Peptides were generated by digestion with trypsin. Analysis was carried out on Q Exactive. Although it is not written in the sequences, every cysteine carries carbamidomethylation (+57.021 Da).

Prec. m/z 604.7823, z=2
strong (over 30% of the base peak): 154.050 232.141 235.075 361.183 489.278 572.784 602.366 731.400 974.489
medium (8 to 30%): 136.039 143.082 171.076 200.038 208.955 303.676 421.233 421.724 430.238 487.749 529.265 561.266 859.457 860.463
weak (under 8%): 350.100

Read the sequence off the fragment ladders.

In neutral form, the 2+ precursor at m/z 604.7823 has a mass of 1207.550 Da.

y series read C-terminus first; origin at water plus a proton (19.018):
y2 232.141: +213.123 = a gap that could be G + R, or N + V
y3 361.183: +129.042 = E
y4 489.278: +128.095 = K
y5 602.366: +113.088 = L/I
y6 731.400: +129.034 = E
y7 859.457: +128.057 = Q
y8 974.489: +115.032 = D
Mass difference, last y ion to MH+: 234.07 = a gap that could be M(+15.99) + S

b ladder (N-terminus first), start = proton (1.007):
b2 235.075: +234.068 = a gap that could be M(+15.99) + S
b3 350.100: +115.025 = D

Result: {234.068}DQELKE{213.123}, incomplete where a mass is shown. L = Leu or Ile.

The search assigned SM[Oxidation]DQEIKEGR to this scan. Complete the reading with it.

234.068 = SM[Oxidation] (calculated 234.067)
213.123 = GR (calculated 213.123)
Total: 1207.550 Da calculated, 1207.550 Da from the precursor.

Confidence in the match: high
Matched peaks:
- 572.784: parent-CH4SO 2+
- 974.489: y8
- 232.141: y2
- 489.278: y4
- 602.366: y5
- 731.400: y6
- 361.183: y3
- 235.075: b2
- 171.076: b2-CH4SO
- 421.724: y7-NH3 2+
- 529.265: y9-CH4SO 2+
- 561.266: y9 2+
- 487.749: y8 2+
- 860.463: y7 M+1
- 859.457: y7
- 430.238: y7 2+
- 421.233: y7-H2O 2+
- 350.100: b3